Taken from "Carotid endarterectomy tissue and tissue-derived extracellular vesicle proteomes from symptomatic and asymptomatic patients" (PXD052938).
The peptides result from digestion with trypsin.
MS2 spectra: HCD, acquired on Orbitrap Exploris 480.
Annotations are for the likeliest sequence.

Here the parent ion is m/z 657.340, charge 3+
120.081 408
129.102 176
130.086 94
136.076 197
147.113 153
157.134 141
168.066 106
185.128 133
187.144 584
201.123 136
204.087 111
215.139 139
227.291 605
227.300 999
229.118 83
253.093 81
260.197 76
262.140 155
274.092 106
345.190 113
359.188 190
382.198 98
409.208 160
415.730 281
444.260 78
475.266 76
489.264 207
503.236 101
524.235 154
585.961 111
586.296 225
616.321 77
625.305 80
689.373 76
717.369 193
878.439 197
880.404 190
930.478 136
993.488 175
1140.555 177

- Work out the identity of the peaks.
  120.08 imm F; 129.10 y(1)-H2O; 130.09 y(1)-NH3; 147.11 y(1); 187.14 a(2); 201.12 internal DL-CO; 215.14 b(2); 229.12 internal DL; 253.09 internal HD; 262.14 y(2); 359.19 b(6)^2; 409.21 y(3); 415.73 b(7)^2; 489.26 b(8)^2; 503.24 internal HDLH; 524.24 y(4); 585.96 y(14)^3; 586.30 y(14)^3 isotope; 689.37 a(6); 717.37 b(6); 878.44 y(14)^2; 880.40 y(7); 993.49 y(8); 1140.56 y(9)

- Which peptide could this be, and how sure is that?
  TIHDLHLFIENIDFN[+0.9840]K - 99%